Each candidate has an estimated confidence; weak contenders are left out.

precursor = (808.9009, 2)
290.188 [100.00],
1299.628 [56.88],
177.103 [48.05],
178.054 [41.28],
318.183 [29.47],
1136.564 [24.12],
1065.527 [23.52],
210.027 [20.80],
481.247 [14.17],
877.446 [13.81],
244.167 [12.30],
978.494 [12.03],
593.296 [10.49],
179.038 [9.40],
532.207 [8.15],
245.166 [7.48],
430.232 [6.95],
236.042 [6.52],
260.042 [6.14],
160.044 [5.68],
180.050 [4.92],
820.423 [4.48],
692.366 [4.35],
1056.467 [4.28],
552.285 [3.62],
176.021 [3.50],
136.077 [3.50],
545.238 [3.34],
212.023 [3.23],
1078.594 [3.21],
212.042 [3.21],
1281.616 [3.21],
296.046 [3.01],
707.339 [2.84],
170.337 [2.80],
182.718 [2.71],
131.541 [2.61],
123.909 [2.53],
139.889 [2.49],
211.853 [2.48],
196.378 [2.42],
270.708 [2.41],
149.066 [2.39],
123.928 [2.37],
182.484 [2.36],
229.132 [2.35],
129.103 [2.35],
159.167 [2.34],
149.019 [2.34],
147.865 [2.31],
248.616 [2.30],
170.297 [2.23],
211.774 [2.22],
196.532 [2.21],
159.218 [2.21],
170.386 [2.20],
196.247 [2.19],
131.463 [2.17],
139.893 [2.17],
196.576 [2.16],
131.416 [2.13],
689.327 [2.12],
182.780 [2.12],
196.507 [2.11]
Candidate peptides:
#1 [Carbamidomethyl]-FIYASTGGAVYGEPK (medium, 65%)
#2 other (very low, 35%)
Assignments: 129.103 [y(1)-18] | 136.077 [Y immonium] | 177.103 [a(1)] | 244.167 [y(2)] | 290.188 [a(2)] | 318.183 [b(2)] | 430.232 [y(4)] | 481.247 [b(3)] | 552.285 [b(4)] | 593.296 [y(5)] | 692.366 [y(6)] | 820.423 [y(8)] | 877.446 [y(9)] | 978.494 [y(10)] | 1065.527 [y(11)] | 1136.564 [y(12)] | 1281.616 [y(13)-18] | 1299.628 [y(13)]

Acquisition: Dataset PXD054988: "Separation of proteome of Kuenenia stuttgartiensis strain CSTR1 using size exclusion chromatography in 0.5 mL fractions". The sample comes from Candidatus Kuenenia stuttgartensis. Sample conditions: run type: fraction series; strain: CSTR1; material: cell extract; extract: size exclusion fraction F17 (0.5 mL); fraction: F17. Proteins were cut into peptides with trypsin. Which instrument and fragmentation? Orbitrap Fusion and HCD.